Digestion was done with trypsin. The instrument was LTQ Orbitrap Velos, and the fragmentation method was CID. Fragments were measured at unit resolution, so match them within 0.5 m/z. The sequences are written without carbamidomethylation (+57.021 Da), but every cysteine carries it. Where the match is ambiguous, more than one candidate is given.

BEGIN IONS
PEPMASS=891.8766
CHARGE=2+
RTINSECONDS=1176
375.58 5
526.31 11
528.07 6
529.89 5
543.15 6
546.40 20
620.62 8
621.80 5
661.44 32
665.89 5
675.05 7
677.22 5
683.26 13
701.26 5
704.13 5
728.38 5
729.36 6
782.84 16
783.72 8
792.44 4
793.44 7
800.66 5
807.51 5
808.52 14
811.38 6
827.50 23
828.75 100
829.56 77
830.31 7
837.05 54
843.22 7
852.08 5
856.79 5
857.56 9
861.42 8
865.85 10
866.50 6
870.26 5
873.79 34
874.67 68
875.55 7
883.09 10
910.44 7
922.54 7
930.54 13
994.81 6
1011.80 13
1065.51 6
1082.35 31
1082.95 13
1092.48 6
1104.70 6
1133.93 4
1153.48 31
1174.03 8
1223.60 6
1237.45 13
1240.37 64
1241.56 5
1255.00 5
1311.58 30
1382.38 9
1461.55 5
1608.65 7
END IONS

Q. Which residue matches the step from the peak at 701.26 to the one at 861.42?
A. It works out to 160.16, which fits cysteine (C) with carbamidomethylation (residue mass 160.03).

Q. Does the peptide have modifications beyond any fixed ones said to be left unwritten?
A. No, none.

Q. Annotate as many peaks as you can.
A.
y5 546.40
y6 661.44
y7 808.52
y8 922.54
y9 1082.35
y10 1153.48
y11 1240.37
y12 1311.58
y13 1382.38
y15^2 792.44
b6 543.15
b8 701.26
b9 861.42
b12 1237.45
b16 1608.65
y9-NH3 1065.51
y11-NH3 1223.60
b6-NH3 526.31
b8-H2O 683.26
b9-H2O 843.22
b15-H2O 1461.55
parent-H2O^2 883.09
y11 iso1 1241.56

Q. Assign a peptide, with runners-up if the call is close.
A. AQNSAASACNFDGNAER
Estimated probability: 99%

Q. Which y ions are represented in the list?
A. y5, y6, y7, y8, y9, y10, y11, y12, y13 and y15.

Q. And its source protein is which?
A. 1,3-beta-glucanosyltransferase (HYQ45_008101, A0A8I2ZMX8), residues 442 to 458 (other genes whose proteins hold it: 1).

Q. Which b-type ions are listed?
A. b6, b8, b9, b12 and b16.

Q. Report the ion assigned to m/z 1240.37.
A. The peak at m/z 1240.37 is assigned to y11, which represents the last 11 residues (SACNFDGNAER), charge 1+.